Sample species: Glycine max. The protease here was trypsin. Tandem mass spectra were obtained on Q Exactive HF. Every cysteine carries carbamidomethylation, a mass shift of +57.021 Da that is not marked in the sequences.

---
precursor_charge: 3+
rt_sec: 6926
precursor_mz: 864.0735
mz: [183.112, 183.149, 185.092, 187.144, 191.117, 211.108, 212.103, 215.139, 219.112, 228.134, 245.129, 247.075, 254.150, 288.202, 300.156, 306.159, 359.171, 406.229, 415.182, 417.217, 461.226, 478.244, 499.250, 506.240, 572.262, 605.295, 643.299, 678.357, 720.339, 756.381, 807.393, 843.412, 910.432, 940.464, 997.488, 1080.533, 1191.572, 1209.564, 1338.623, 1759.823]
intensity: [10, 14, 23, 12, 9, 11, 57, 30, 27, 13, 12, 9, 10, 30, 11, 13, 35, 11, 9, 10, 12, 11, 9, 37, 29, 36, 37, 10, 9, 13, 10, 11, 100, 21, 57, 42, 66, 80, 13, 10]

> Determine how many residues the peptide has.
The peptide is 23 residues long.

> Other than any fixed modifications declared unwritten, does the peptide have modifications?
No reportable modification.

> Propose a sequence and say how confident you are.
  INPNFFVDFGTEPDGPSLAHEMR	very high, 99%

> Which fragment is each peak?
{"y2": 306.159, "y4": 572.262, "y5": 643.299, "y6": 756.381, "y7": 843.412, "y8": 940.464, "y9": 997.488, "y9++": 499.250, "y11": 1209.564, "y11++": 605.295, "y12": 1338.623, "y13++": 720.339, "b2": 228.134, "y11-H2O": 1191.572, "b2-NH3": 211.108, "internal PS": 185.092, "internal NP": 212.103, "internal PNF": 359.171, "internal PNFF": 506.240}

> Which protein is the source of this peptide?
Methanethiol oxidase (LOC100794235, I1MYB0), residues 450 to 472; the same sequence is also encoded elsewhere (other genes: 1).

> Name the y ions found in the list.
y2, y4, y5, y6, y7, y8, y9, y11, y12 and y13.

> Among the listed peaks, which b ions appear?
b2.